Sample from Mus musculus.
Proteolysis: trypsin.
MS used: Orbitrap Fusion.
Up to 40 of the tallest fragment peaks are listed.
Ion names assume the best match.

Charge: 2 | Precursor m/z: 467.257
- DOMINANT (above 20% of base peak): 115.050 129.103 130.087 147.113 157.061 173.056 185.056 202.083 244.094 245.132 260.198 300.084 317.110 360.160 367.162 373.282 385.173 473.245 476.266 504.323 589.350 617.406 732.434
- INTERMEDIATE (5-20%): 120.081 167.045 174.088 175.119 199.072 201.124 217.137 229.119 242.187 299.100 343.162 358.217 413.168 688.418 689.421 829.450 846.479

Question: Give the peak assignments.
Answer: {"y1-H2O": 129.103, "y1-NH3": 130.087, "y1": 147.113, "a2": 174.088, "b2-NH3": 185.056, "int. DI-CO": 201.124, "b2": 202.083, "int. IM-CO": 217.137, "int. DI": 229.119, "y2-H2O": 242.187, "int. IM": 245.132, "y2": 260.198, "b3-H2O": 299.100, "b3-NH3": 300.084, "b3": 317.110, "int. NDI": 343.162, "int. IML": 358.217, "int. DIM": 360.160, "y3": 373.282, "b4-NH3": 413.168, "int. DIML": 473.245, "y4": 504.323, "y5": 617.406, "y6": 732.434, "y7-NH3": 829.450, "y7": 846.479}

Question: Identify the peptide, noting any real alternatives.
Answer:
1) SNDIMLLK, 0.99

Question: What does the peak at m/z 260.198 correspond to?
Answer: That peak, m/z 260.198, is y2: the last 2 residues (LK), charge 1+.

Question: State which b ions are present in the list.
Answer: b2 and b3.

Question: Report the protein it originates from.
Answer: Granzyme B(G,H) (Gzmb, P04187), residues 106 to 113; it is shared, with other genes numbering 2.